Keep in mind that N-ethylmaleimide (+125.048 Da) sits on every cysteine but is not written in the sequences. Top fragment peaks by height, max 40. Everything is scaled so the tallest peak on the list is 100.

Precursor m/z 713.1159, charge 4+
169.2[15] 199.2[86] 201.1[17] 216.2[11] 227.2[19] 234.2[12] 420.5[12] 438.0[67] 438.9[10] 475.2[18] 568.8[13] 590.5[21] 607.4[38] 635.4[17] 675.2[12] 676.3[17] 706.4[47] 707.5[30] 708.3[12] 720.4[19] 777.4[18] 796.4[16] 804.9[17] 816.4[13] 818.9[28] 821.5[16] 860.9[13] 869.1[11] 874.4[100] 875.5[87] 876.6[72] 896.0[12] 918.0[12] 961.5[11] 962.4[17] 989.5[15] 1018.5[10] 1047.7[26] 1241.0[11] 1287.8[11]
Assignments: none made
Putative IDs: unassigned
Precursor neutral mass: 2848.434 Da

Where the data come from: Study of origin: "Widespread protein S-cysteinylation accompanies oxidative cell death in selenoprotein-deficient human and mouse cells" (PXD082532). The study covers Homo sapiens and Mus musculus. The study asks whether disrupting selenocysteine metabolism upstream of GPX4 drives oxidative cell death, measuring protein S-cysteinylation. PSTK-knockout human HT-1080 cells and Txnrd1-knockout mouse Pfa1 cells were treated with or without buthionine sulfoximine to deplete glutathione, in the presence of liproxstatin-1, and cysteinylated, NEM-capped and unmodified cysteines were quantified in the same run. enzyme=trypsin. The instrument in this experiment was Orbitrap Fusion Lumos; ions were fragmented by HCD. Low-resolution MS/MS; allow 0.5 m/z on fragment masses.